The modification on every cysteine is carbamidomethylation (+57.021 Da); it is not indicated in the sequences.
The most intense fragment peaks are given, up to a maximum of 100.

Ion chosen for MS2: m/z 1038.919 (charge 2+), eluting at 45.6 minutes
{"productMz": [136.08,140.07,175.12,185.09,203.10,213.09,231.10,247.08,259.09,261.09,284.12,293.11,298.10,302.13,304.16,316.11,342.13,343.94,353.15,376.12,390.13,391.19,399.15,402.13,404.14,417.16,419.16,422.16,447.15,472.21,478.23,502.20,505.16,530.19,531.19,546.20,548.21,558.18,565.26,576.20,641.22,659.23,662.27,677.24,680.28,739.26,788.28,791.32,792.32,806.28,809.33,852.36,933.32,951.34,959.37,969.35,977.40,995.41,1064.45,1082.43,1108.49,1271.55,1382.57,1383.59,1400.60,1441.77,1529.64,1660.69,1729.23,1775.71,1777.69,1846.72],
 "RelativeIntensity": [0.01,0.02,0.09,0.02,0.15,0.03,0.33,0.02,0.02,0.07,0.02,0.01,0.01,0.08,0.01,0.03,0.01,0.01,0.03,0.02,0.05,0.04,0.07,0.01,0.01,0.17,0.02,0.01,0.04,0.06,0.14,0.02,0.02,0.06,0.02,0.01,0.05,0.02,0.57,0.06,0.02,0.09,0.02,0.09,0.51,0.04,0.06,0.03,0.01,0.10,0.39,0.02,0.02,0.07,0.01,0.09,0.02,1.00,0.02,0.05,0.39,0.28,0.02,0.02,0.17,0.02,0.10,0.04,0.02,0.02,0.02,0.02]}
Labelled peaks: 175.12 y1 +R, 304.16 y2 +E, 391.19 y3 +S, 478.23 y4 +S, 565.26 y5 +S, 680.28 y6 +N(deam), 809.33 y7 +E, 995.41 y8 +W, 1108.49 y9 +I, 1271.55 y10 +Y, 1400.60 y11 +E, 1529.64 y12 +E, 1660.69 y13 +M, 1775.71 y14 +D, 231.10 b2 +TE, 302.13 b3 +A, 417.16 b4 +D, 548.21 b5 +M, 677.24 b6 +E, 806.28 b7 +E, 969.35 b8 +Y, 1082.43 b9 +I, 662.27 y6-H2O, 791.32 y7-H2O, 977.40 y8-H2O, 1382.57 y11-H2O, 213.09 b2-H2O, 284.12 b3-H2O, 399.15 b4-H2O, 530.19 b5-H2O, 659.23 b6-H2O, 788.28 b7-H2O, 951.34 b8-H2O, 203.10 a2, 247.08 int. DM, 259.09 int. EE, 261.09 int. ME, 293.11 int. EY, 298.10 int. EAD-H2O, 316.11 int. EAD, 376.12 int. DME, 390.13 int. MEE, 404.14 int. EEY-H2O, 422.16 int. EEY, 447.15 int. EADM, 505.16 int. DMEE, 136.08 imm Y
Proposed peptide: TEADMEEYIWEN(deam)SSSER (99%)
Molecular formula: C86H125N21O37S
Theoretical neutral mass: 2075.8266 Da
Share of listed intensity explained: 91%
From protein: Small ribosomal subunit protein mS35 (MRPS35, P82673)
Protein positions: 244-260
Protein's organism: Homo sapiens
Order not shown by the fragments: T1-E2

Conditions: The sample originates from Homo sapiens. Protein digestion was performed with trypsin. How were the ions fragmented? By HCD.